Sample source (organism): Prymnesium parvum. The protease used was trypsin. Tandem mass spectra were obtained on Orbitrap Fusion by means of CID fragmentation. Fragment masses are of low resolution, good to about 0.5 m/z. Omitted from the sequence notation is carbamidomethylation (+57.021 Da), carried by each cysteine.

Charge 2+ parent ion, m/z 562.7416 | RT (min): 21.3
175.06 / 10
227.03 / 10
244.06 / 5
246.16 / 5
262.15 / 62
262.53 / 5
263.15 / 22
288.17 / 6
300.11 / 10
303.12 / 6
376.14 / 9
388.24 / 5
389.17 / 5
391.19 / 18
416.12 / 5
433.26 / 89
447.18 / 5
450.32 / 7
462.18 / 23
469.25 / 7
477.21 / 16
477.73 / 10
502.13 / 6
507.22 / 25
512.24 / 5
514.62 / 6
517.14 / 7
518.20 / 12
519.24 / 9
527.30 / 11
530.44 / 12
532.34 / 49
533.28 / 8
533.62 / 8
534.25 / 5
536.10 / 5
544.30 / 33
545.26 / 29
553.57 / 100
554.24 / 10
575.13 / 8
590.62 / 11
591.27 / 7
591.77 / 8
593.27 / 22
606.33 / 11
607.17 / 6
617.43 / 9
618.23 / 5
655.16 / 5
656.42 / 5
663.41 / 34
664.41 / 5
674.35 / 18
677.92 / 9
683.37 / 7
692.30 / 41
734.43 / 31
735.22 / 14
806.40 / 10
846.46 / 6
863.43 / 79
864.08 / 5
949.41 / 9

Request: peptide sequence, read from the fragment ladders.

The precursor appears at m/z 562.7416 with charge 2+; its neutral mass is 1123.469 Da.

The y series goes from the C-terminus, and its starting value is water plus a proton (19.018):
y1 175.06: +156.04 = R
y3 376.14: +201.08 = possibly N + S (order not shown)
y4 433.26: +57.12 = G
y5 532.34: +99.08 = V
y6 663.41: +131.07 = M
y7 734.43: +71.02 = A
y8 863.43: +129.00 = E
The whole peptide (MH+) lies 261.05 above the last y ion, matching possibly C(+57.02) + T, or F + N, or M(+15.99) + N (order not shown)

b ladder, read from the N-terminal end, beginning with a proton (1.007):
b? 391.19: +390.18 = a stretch that the mass alone does not identify
b? 462.18: +70.99 = A
b? 593.27: +131.09 = M
b? 692.30: +99.03 = V

From these steps alone: [gap 261.05]EAMVG[gap 201.08]R.

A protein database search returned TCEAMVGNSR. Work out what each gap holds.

- TC[Carbamidomethyl]: calculated 261.078, observed 261.05
- NS: calculated 201.075, observed 201.08
Whole peptide: calculated 1123.475 Da, measured 1123.469.

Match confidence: secure, 99%
Ion assignments: 175.06 (y1); 262.15 (b2 or y2); 376.14 (y3); 391.19 (b3); 433.26 (y4); 462.18 (b4); 512.24 (y9(2+)); 532.34 (y5); 533.28 (y5 iso1); 553.57 (p-H2O(2+)); 593.27 (b5); 663.41 (y6); 674.35 (b6-H2O); 692.30 (b6); 734.43 (y7); 863.43 (y8)